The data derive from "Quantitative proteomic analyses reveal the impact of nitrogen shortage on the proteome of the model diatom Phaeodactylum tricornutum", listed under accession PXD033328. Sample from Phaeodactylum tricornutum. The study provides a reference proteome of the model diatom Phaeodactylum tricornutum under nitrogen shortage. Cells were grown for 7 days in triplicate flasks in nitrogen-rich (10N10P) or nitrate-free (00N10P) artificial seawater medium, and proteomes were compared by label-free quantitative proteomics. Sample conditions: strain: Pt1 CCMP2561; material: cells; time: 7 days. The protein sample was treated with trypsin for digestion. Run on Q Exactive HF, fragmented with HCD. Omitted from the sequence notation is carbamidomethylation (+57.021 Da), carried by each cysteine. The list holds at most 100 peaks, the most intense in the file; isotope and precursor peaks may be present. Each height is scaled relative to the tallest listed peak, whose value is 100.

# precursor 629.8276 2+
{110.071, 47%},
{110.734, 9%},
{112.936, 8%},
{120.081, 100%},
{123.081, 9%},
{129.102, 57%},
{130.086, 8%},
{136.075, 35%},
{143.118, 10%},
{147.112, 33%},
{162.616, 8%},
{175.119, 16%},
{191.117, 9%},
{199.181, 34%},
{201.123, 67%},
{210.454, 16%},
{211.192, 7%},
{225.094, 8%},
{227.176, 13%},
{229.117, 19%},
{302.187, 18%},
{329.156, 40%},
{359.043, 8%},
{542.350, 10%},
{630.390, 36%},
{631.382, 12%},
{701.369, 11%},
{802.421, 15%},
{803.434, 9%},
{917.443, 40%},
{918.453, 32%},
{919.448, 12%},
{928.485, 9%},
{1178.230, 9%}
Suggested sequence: DLIDTCGPVLR [firm]
Precursor mass error: +1.5 ppm
Bonds covered: 5 of 10
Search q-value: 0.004
Protein match: Heat shock protein Hsp70 (HSP70F, B7GE61)
Residues: 781-791
Measured neutral mass: 1257.641 Da
Matched peaks: a2+ 201.12; y8+ 917.44; y8+ isotope 918.45; b2+ 229.12; y1+ 175.12; y7+ 802.42; y6+ 701.37